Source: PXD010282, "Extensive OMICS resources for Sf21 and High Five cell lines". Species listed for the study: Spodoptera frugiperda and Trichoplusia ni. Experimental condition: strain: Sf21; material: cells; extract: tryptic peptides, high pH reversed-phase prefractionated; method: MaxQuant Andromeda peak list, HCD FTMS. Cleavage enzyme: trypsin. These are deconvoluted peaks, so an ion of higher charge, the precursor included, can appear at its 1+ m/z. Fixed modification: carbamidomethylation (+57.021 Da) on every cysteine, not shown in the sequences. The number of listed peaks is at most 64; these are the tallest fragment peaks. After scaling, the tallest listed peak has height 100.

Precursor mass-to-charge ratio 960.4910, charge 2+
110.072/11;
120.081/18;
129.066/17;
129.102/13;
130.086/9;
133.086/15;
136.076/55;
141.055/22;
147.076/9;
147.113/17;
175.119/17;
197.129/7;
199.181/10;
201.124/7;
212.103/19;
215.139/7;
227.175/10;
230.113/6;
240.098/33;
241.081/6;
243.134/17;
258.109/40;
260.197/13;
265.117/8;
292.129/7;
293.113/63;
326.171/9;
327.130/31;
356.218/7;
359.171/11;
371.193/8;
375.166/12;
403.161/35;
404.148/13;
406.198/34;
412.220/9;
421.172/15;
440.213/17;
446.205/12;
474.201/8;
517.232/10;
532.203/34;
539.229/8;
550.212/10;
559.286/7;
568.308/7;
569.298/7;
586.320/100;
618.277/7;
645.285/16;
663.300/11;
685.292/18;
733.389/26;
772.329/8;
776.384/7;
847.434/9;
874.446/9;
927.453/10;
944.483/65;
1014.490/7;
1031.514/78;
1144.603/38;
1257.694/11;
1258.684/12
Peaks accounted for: 120.081 immonium F, 129.102 y1-H2O, 130.086 y1-NH3, 136.076 immonium Y, 147.113 y1, 199.181 int. LL-CO, 201.124 int. IS, 212.103 int. PN, 215.139 int. EL-CO, 227.175 int. LL, 230.113 a2, 240.098 b2-H2O, 241.081 b2-NH3, 243.134 int. EL, 258.109 b2, 260.197 y2, 265.117 int. YE-CO, 292.129 int. QY, 293.113 int. YE, 327.130 int. PND, 356.218 int. ELL, 359.171 int. PNF, 403.161 b3-H2O, 404.148 b3-NH3, 406.198 int. YEL, 412.220 int. ISPN, 421.172 b3, 440.213 int. PNDI, 446.205 int. SPNF, 474.201 int. FPND, 532.203 b4-H2O, 550.212 b4, 568.308 y5-H2O, 569.298 y5-NH3, 586.320 y5, 645.285 b5-H2O, 663.300 b5, 685.292 int. PNFPND, 733.389 y6, 776.384 b6, 847.434 y7, 927.453 y8-NH3, 944.483 y8, 1014.490 y9-NH3, 1031.514 y9, 1144.603 y10, 1257.694 y11
Proposed sequence: EQYELLISPNFPNDIK
Assignment confidence: 99%
Formula: C88H134N20O28; Theoretical neutral mass: 1918.9676 Da; Error: -0.1 ppm; Cleavages seen: 12 of 15; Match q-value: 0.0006; Precursor neutral mass: 1918.967 Da; Stretches of unproven order: E1-Q2, P12-D14